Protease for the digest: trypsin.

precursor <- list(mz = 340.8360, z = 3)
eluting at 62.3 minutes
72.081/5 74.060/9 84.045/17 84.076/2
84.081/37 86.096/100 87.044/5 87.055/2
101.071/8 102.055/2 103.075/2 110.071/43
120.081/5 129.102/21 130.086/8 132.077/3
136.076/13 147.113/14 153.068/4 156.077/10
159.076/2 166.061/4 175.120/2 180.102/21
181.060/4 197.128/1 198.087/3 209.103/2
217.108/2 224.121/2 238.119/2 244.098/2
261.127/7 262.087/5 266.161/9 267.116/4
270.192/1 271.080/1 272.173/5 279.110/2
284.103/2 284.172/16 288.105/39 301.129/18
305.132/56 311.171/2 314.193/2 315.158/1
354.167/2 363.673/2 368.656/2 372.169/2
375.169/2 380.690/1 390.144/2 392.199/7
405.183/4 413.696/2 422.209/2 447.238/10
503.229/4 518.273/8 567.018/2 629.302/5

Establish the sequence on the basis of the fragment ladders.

The neutral mass of the precursor (m/z 340.8360, 3+) is 1019.486 Da.

Here is the y series, read from the C-terminus and starting from water plus a proton (19.018):
y1 147.113: +128.095 = K
y2 284.172: +137.059 = H
y3 447.238: +163.066 = Y
y4 518.273: +71.035 = A
The gap from the last y ion to the whole peptide (MH+) is 502.22, which corresponds to a stretch that the mass alone does not identify

b series | from N-terminus | start H+ (1.007):
b2 261.127: +260.120 = a gap that fits L/I + M(+15.99), or P + Y (order open)
b3 375.169: +114.042 = N
b4 503.229: +128.060 = Q

Reading, N- to C-terminus: <gap 260.120>NQAYHK (unresolved stretches are given as masses).

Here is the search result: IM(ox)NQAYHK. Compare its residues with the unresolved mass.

Gap 260.120 -> IM(ox) (260.119)
The whole peptide comes to 1019.486 Da, against 1019.486 measured.

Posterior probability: 99%
Fragment matches: {"y1++": 74.060, "immonium Q-NH3": 84.045, "immonium K-NH3": 84.081, "immonium L/I": 86.096, "immonium N": 87.055, "immonium Q": 101.071, "immonium H": 110.071, "y1-H2O": 129.102, "y1-NH3": 130.086, "immonium Y": 136.076, "y1": 147.113, "b2-CH4SO": 197.128, "y3++": 224.121, "b2": 261.127, "int M(ox)N": 262.087, "y2-H2O": 266.161, "y2": 284.172, "int YH": 301.129, "b3-CH4SO": 311.171, "y5-NH3++": 315.158, "int AYH": 372.169, "b3": 375.169, "y6++": 380.690, "int M(ox)NQ": 390.144, "y3": 447.238, "b4": 503.229, "y4": 518.273, "y5-NH3": 629.302}